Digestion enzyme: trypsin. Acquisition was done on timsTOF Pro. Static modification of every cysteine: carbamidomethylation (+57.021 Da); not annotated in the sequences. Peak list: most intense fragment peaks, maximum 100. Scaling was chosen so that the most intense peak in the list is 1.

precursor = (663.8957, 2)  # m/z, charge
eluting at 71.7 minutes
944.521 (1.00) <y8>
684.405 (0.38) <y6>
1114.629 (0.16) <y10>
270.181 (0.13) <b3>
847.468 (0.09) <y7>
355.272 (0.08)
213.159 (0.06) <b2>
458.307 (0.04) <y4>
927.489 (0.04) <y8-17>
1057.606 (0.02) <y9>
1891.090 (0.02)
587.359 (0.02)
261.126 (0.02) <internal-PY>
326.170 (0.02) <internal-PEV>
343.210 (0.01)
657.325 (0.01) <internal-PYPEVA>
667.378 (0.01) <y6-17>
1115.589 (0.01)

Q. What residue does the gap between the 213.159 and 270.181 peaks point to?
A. Difference 57.022, in line with glycine (G) (residue mass 57.021).

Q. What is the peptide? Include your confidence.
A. {"LVGLPYPEVALR": "very strong"}

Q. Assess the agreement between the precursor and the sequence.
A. The calculated m/z comes out at 663.8926, for an error of +4.6 ppm.

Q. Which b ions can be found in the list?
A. b2 and b3.